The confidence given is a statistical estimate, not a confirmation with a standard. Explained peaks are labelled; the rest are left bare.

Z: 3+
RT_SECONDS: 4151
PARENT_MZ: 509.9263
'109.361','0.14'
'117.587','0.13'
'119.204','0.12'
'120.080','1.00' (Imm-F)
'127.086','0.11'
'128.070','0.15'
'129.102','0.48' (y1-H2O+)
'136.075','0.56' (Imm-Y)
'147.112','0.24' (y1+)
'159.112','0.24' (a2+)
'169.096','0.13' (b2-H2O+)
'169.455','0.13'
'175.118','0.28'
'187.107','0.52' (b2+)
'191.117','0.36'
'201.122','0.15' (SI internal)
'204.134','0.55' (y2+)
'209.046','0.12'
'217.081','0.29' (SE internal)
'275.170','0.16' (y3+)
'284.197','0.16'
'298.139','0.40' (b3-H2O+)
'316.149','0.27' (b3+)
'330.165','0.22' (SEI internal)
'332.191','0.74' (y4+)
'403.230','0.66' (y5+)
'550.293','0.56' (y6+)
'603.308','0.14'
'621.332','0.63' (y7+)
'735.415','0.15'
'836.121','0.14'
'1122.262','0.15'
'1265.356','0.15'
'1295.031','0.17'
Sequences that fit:
#1 VSEIYDSIAFAGAGK - 99%
Precursor error: -3.0 ppm | Bonds covered: 9 of 14 | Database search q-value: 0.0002 | Protein's organism: Nitrospira moscoviensis | Residues whose order the peaks leave open: V1-S2, I4-I8

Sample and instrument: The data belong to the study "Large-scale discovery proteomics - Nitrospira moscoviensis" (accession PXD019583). Sample source (organism): Nitrospira moscoviensis. Sample details: run type: fraction series; strain: M-1; genome: NZ_CP011801.1; material: cells; medium: NOB mineral salts medium with nitrite; setting: membrane bioreactor, steady state; extract: soluble protein fraction, high pH reversed-phase fractionated; fraction: high pH fraction 5. The proteins had been digested by trypsin. Instrument for these spectra: Q Exactive.